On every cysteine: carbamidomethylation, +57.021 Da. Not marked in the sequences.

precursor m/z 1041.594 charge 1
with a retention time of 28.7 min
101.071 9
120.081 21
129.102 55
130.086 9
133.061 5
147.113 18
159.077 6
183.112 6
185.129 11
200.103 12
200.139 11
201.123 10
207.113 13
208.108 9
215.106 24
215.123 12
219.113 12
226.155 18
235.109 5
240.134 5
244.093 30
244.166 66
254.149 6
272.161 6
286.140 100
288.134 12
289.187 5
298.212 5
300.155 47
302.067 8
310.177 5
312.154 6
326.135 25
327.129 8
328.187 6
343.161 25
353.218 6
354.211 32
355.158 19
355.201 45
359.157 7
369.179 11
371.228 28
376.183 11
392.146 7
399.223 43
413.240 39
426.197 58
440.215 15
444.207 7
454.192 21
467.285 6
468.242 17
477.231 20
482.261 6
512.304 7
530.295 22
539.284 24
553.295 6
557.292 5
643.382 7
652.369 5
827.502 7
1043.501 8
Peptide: VDALLSAQPK (prob. 99%)
Modifications: none
Theoretical neutral mass: 1040.5866 Da
Intensity explained: 49%
Protein: UDP-glucose:glycoprotein glucosyltransferase 1 (Uggt1, Q6P5E4)
Organism: Mus musculus
Observed mass: 1040.587 Da
Residues whose order the peaks leave open: V1-D2, S6-Q8
Assigned peaks: imm(Q) at 101.071, y1-H2O+ at 129.102, y1+ at 147.113, b2+ at 215.106, y2-H2O+ at 226.155, y2+ at 244.166, int(LSA-H2O) at 254.149, int(LSA) at 272.161, b3+ at 286.140, int(ALL) at 298.212, int(DAL) at 300.155, y3-H2O+ at 354.211, a4+ at 371.228, b4+ at 399.223, int(DALL) at 413.240, b5+ at 512.304, y5+ at 530.295, y6+ at 643.382, b7-H2O+ at 652.369, y8+ at 827.502

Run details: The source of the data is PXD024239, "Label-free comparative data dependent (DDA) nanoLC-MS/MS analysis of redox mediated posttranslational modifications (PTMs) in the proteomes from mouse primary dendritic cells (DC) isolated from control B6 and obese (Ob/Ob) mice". This sample is of Mus musculus origin. Proteolysis: trypsin. Tandem mass spectra were obtained on Q Exactive HF.